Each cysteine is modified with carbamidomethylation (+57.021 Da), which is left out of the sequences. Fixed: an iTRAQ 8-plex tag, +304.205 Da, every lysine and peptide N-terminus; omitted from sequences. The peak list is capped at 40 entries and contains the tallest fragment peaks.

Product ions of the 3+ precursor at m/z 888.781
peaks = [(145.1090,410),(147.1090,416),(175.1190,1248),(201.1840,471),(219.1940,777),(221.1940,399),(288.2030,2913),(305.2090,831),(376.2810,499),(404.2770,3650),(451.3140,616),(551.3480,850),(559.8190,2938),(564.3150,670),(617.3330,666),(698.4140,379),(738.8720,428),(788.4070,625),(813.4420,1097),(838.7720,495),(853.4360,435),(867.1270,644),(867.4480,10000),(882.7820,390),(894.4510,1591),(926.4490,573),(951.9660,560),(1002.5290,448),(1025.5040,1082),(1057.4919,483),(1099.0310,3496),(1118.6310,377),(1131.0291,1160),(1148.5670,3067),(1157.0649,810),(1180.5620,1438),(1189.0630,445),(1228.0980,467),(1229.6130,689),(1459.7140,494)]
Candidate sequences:
* VFFDM[Oxidation]EVGGEDVGRIEFELR | confident
Modified residues: oxidation on M5 | Monoisotopic mass: 2663.3208 Da | Bonds covered: 11 of 19 | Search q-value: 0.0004 | Precursor neutral mass: 2663.321 Da
Fragment assignments:
  175.1190 y1
  288.2030 y2
  376.2810 a1
  404.2770 b1
  551.3480 b2
  559.8190 y9++
  564.3150 y4
  617.3330 y10++
  698.4140 b3
  738.8720 y13++
  788.4070 y14++
  813.4420 b4
  867.4480 precursor-CH4SO+++
  882.7820 precursor-H2O+++
  894.4510 y16-CH4SO++
  926.4490 y16++
  1002.5290 y8-NH3
  1057.4919 y18++
  1099.0310 y19-CH4SO++
  1118.6310 y9
  1131.0291 y19++
  1180.5620 b18-NH3++
  1189.0630 b18++
  1459.7140 y13-NH3

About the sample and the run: Source organism: Phaeodactylum tricornutum. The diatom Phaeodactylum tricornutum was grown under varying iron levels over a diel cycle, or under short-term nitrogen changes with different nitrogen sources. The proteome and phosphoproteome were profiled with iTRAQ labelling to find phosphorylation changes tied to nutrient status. Sample conditions: material: cells. The enzyme used for digestion was trypsin. Data were collected on LTQ Orbitrap Velos.